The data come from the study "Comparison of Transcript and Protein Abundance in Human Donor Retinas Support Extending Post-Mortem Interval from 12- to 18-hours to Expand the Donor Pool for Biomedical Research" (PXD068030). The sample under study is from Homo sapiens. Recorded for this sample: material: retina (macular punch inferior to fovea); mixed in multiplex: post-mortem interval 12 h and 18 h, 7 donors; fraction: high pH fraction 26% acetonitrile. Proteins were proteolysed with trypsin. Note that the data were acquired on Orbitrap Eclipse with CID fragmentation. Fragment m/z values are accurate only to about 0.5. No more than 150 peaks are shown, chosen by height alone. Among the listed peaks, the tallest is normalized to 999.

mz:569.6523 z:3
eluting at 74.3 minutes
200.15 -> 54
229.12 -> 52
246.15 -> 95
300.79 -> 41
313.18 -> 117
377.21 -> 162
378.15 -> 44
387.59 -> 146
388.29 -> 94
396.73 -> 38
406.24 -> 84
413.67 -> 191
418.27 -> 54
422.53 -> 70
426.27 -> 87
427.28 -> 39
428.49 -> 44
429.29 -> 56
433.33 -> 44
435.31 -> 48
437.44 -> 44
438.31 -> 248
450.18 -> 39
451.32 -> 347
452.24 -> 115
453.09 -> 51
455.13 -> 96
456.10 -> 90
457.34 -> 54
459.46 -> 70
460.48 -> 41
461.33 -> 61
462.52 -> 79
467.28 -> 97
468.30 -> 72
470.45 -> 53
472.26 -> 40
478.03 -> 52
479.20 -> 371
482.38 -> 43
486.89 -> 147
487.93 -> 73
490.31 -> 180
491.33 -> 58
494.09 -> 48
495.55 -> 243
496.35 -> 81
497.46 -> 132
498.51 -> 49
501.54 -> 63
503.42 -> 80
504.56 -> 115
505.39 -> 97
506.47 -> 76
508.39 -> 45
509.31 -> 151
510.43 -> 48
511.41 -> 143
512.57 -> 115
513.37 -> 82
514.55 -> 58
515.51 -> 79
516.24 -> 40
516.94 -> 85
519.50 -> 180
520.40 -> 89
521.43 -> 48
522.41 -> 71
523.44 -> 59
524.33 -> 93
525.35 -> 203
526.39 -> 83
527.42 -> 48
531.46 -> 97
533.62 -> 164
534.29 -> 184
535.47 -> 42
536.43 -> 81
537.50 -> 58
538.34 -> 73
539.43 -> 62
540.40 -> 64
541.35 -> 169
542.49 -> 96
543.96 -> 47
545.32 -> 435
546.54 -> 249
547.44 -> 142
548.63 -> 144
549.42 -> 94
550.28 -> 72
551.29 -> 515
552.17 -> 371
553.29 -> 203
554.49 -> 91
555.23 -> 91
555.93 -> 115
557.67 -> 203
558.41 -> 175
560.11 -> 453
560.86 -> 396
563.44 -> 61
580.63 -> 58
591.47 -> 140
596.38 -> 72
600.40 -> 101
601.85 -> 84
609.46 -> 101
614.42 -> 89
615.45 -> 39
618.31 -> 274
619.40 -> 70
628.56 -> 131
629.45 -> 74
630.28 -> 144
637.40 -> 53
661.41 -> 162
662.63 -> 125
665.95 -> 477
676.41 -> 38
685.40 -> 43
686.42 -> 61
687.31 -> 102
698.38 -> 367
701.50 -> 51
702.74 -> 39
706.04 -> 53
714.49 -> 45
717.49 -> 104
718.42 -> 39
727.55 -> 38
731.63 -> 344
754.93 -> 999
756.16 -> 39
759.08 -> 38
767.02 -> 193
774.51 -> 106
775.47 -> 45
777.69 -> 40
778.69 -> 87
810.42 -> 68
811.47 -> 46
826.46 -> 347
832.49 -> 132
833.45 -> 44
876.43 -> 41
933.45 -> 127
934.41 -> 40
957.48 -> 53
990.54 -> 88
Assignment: [+304.2071]-LQDLTDVQIMAR, probable, 90%
Theoretical neutral mass: 1705.9357 Da | Matched intensity: 20% | Backbone bonds with an ion: 10 of 11 | Species: Homo sapiens | Observed mass: 1705.935 Da | Order not fixed by the main ion series: Q2-D3
Assigned peaks: 246.15 (y2), 377.21 (y3), 378.15 (y3 13C), 418.27 (b1), 467.28 (y8 2+), 490.31 (y4), 491.33 (y4 13C), 545.32 (b7 2+), 600.40 (y5-H2O or b8-H2O 2+), 609.46 (b8 2+), 618.31 (y5), 619.40 (y5 13C), 661.41 (b3), 665.95 (b9 2+), 717.49 (y6), 718.42 (y6 13C), 731.63 (b10 2+), 767.02 (b11 2+), 774.51 (b4), 775.47 (b4 13C), 832.49 (y7), 833.45 (y7 13C), 933.45 (y8), 934.41 (y8 13C), 990.54 (b6)